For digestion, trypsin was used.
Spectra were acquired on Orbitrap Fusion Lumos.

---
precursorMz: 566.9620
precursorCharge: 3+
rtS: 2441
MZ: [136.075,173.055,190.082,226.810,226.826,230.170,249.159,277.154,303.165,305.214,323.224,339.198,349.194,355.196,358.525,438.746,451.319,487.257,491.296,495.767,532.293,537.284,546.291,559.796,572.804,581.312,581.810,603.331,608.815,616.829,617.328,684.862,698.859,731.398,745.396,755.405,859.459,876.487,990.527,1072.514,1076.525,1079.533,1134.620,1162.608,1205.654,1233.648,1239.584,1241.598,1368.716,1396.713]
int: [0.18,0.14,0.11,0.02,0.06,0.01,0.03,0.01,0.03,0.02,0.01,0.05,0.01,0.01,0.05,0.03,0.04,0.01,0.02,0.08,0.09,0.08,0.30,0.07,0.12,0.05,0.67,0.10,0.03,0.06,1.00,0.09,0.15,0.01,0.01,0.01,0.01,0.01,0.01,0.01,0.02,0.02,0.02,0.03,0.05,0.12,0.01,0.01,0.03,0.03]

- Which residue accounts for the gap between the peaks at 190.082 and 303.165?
  The residue mass of leucine or isoleucine (L/I) is 113.084, which matches the gap of 113.083.

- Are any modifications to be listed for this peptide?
  Yes, this peptide carries a TMTpro tag on the N-terminus.

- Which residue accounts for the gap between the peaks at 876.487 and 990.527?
  The gap equals 114.040 and corresponds to asparagine (N), which has a residue mass of 114.043.

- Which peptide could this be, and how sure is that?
  (+304.21)-RTDAQNTAAYIGN (near certain, 99%)

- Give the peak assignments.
  y2 = 190.082 | y3 = 303.165 | b3 2+ = 339.198 | b5 = 876.487 | b5 2+ = 438.746 | b6 = 990.527 | b6 2+ = 495.767 | b7 2+ = 546.291 | b8 = 1162.608 | b8 2+ = 581.810 | b9 = 1233.648 | b9 2+ = 617.328 | b10 = 1396.713 | b10 2+ = 698.859 | b11 2+ = 755.405 | y2-NH3 = 173.055 | b4-NH3 = 731.398 | b5-NH3 = 859.459 | b6-NH3 2+ = 487.257 | b7-H2O 2+ = 537.284 | b8-H2O 2+ = 572.804 | b9-NH3 2+ = 608.815 | a8 = 1134.620 | a9 = 1205.654 | a10 = 1368.716 | int(YI-CO) = 249.159 | int(YI) = 277.154 | immonium Y = 136.075 | intact tag = 305.214

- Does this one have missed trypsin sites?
  Missed sites: 1, after R1.

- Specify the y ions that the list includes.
  y2 and y3.

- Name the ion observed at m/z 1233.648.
  m/z 1233.648 corresponds to b9, i.e. the first 9 residues (RTDAQNTAA), charge 1+.

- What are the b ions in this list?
  b3, b5, b6, b7, b8, b9, b10 and b11.